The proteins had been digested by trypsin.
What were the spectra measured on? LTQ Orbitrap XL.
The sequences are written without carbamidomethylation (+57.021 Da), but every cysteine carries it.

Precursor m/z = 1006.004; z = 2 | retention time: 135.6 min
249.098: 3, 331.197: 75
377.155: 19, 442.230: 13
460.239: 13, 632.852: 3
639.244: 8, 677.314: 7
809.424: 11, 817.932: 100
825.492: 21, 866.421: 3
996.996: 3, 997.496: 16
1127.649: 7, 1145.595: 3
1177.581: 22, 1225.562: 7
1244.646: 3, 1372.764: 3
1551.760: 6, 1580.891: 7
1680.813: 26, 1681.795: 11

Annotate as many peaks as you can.
331.197 → y(3)
460.239 → y(4)
1145.595 → y(10)
1244.646 → y(11)
1372.764 → y(12)
817.932 → y(14) 2+
249.098 → b(2)
377.155 → b(3)
639.244 → b(5)
866.421 → b(7)
1225.562 → b(10)
677.314 → b(11) 2+
1551.760 → b(13)
1680.813 → b(14)
442.230 → y(4)-H2O
809.424 → y(14)-NH3 2+
996.996 → precursor-H2O 2+
997.496 → precursor-NH3 2+

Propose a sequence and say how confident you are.
* (pyro)-QHQFDKVEMVQVVEPSK	0.99

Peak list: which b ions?
b2, b3, b5, b7, b10, b11, b13 and b14.

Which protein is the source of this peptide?
Serine--tRNA ligase (serS, Q88FT2), residues 280 to 296.

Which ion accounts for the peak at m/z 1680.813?
Ion: b(14). m/z: 1680.813. Corresponds to the first 14 residues (QHQFDKVEMVQVVE), charge 1+.